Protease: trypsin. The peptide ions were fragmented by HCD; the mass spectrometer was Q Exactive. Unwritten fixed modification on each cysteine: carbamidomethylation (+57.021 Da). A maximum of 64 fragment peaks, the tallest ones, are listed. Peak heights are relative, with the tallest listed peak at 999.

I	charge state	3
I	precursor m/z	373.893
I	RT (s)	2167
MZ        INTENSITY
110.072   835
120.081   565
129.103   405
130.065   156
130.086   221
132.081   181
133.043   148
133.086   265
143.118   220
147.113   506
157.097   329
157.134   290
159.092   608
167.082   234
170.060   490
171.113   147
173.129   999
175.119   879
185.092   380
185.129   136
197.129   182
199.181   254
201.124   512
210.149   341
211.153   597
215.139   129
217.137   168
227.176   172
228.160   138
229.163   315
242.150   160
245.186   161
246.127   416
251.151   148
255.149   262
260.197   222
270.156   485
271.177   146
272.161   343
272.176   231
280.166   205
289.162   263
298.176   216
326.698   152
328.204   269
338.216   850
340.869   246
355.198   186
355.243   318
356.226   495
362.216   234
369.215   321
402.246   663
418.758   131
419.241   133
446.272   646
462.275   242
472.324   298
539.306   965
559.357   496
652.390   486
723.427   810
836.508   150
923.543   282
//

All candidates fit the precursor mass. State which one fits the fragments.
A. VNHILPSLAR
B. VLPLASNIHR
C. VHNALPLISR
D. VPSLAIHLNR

Select D (VPSLAIHLNR).

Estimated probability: 0.99
Explained peaks:
* 110.072 = immonium H
* 175.119 = y1
* 197.129 = b2
* 270.156 = y4(2+)
* 272.161 = internal SLA
* 280.166 = internal PSL-18
* 289.162 = y2
* 298.176 = internal PSL
* 326.698 = y5(2+)
* 340.869 = y9(3+)
* 362.216 = y6(2+)
* 369.215 = internal PSLA
* 402.246 = y3
* 418.758 = y7(2+)
* 462.275 = y8(2+)
* 539.306 = y4
* 652.390 = y5
* 723.427 = y6
* 836.508 = y7
* 923.543 = y8